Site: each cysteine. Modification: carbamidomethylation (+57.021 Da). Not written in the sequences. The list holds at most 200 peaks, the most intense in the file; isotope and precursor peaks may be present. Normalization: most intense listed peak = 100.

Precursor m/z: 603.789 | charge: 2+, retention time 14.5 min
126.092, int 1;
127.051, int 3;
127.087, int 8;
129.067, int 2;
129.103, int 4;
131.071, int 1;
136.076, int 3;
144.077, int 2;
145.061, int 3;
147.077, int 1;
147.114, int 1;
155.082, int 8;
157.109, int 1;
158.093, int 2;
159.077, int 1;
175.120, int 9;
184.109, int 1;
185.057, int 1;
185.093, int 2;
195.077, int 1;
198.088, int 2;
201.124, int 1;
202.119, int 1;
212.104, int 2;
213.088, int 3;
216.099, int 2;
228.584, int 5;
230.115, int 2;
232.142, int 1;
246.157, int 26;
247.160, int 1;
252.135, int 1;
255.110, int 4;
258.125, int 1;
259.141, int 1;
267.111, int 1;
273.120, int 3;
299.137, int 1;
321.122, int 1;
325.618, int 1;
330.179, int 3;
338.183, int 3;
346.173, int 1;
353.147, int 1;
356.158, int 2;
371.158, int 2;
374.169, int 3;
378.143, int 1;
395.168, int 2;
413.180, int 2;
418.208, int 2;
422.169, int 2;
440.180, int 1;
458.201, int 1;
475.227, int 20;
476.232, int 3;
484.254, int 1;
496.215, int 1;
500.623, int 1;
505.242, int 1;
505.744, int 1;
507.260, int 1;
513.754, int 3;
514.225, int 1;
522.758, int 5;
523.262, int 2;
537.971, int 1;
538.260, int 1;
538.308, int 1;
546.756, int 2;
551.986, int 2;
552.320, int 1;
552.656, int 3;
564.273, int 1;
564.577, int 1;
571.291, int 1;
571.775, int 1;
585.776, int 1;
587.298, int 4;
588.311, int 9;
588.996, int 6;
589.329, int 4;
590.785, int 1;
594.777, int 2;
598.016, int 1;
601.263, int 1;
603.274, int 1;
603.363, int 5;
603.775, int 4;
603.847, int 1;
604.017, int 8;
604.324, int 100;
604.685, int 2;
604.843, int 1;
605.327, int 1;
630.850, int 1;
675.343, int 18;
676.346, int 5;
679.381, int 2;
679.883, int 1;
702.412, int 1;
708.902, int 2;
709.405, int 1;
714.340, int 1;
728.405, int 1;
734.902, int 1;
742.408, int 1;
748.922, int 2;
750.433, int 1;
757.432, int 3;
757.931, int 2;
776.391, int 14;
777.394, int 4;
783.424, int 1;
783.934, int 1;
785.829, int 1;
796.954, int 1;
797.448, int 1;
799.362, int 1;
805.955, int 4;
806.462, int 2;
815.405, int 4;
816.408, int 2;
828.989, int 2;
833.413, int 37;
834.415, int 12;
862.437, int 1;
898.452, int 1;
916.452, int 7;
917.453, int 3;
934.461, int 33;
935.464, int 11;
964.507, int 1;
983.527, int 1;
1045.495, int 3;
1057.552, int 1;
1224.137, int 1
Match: GSQTGTSIGGDAR
Reliability: firm
PTMs: none
Molecular formula: C46H79N17O21
Explained intensity: 49%
Cleavages seen: 10 of 12
Protein: Synemin (SYNM, O15061)
Residues: 383-395
Organism: Homo sapiens
Measured neutral mass: 1205.563 Da
Order not shown by the fragments: G1-S2, G10-D11
Peak annotations: 127.051 [b2-18], 145.061 [b2], 157.109 [y1-18], 158.093 [y1-17], 159.077 [int(TG)], 175.120 [y1], 198.088 [int(SQ-18)], 201.124 [int(SI)], 202.119 [int(QT-28)], 212.104 [int(QT-18)], 216.099 [int(SQ)], 230.115 [int(QT)], 246.157 [y2], 247.160 [y2 13C], 255.110 [b3-18], 273.120 [b3], 346.173 [a4], 356.158 [b4-18], 374.169 [b4], 413.180 [b5-18], 418.208 [y4], 458.201 [y5-17], 475.227 [y5], 476.232 [y5 13C], 514.225 [b6-18], 522.758 [y11-18^2+], 523.262 [y11-18^2+ 13C], 588.311 [y6], 601.263 [b7-18], 675.343 [y7], 676.346 [y7 13C], 714.340 [b8-18], 776.391 [y8], 777.394 [y8 13C], 815.405 [y9-18], 816.408 [y9-18 13C], 833.413 [y9], 834.415 [y9 13C], 916.452 [y10-18], 917.453 [y10-18 13C], 934.461 [y10], 935.464 [y10 13C], 1045.495 [y11-17]

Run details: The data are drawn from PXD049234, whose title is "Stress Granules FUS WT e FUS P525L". The sample originates from Homo sapiens. Digestion enzyme: trypsin. Recorded with HCD fragmentation (instrument: Orbitrap Exploris 480).